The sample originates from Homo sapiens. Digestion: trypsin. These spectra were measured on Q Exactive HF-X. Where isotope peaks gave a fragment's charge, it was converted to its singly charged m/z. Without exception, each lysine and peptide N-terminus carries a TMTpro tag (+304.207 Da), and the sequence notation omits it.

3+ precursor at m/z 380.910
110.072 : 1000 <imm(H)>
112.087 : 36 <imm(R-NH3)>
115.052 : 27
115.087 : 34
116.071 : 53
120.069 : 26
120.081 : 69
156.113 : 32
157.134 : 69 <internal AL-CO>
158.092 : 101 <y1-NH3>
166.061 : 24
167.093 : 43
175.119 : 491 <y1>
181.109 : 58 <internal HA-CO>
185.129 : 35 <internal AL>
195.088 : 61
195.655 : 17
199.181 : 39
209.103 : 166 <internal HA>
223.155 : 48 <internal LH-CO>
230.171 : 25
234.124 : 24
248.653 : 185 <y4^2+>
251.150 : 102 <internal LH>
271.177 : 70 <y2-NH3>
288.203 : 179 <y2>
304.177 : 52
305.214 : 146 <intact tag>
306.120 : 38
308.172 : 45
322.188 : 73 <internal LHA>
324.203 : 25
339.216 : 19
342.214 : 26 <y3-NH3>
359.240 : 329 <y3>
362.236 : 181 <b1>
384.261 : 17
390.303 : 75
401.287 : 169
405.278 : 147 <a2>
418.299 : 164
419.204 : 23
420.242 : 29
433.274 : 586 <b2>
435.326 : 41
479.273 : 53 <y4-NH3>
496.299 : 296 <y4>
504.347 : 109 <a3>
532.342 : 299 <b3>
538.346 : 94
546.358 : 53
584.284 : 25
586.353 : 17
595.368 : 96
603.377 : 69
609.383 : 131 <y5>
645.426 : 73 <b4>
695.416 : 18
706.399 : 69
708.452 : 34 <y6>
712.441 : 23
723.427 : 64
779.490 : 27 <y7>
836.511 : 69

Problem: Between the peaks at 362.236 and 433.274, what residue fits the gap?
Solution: A residue mass of 71.037, that of alanine (A), matches the observed gap of 71.038.

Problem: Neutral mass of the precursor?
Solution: Evaluating 3 × (m/z − 1.00728) gives 1139.708 Da.

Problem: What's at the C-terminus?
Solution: R = arginine.

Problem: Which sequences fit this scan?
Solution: GAVLHALR
Certainty: very high

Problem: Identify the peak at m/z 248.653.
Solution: That peak, m/z 248.653, is y4^2+: the last 4 residues (HALR), charge 2+.

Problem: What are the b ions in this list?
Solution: b1, b2, b3 and b4.